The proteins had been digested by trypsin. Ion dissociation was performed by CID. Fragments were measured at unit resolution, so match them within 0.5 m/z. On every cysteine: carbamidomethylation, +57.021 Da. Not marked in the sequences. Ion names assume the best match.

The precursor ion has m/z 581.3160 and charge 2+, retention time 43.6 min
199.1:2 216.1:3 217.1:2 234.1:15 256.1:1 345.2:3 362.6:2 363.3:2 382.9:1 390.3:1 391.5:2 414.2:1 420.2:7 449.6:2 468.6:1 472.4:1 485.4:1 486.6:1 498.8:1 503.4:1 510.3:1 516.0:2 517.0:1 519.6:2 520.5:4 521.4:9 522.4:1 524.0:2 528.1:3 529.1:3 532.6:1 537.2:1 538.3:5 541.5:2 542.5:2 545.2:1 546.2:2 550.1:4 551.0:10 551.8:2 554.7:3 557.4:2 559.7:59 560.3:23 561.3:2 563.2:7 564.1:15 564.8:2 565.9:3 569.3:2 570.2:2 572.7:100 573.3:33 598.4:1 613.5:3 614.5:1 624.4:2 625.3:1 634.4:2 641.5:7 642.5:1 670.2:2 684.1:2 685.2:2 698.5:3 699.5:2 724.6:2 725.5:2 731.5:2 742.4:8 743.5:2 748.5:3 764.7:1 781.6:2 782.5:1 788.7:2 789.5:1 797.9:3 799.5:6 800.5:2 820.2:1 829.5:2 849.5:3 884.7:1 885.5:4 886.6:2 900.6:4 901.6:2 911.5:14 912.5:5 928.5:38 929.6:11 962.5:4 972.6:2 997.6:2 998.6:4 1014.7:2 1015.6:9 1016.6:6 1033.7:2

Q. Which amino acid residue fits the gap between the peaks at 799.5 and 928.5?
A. They sit 129.0 apart, and that matches glutamate (E) (residue mass 129.0).

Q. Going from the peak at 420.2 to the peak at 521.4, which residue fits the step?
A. A gap of 101.2 fits threonine (T), residue mass 101.0.

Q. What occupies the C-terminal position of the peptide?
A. K, that is, lysine.

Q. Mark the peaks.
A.
234.1,y2 +SK
420.2,y4 +GE
521.4,y5 +T
748.5,y7 +NL
849.5,y8 +T
962.5,y9 +L
641.5,b5
742.4,b6 +T
799.5,b7 +G
928.5,b8 +E
1015.6,b9 +S
216.1,y2-H2O
345.2,y3-H2O
724.6,b6-H2O
911.5,b8-NH3
998.6,b9-NH3
572.7,p-H2O++
522.4,y5 iso1
642.5,b5 iso1
743.5,b6 iso1
800.5,b7 iso1
912.5,b8-NH3 iso1
929.6,b8 iso1
1016.6,b9 iso1

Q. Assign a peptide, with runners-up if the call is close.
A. [Carbamyl]-RLTNLTGESK
Assignment confidence: 90%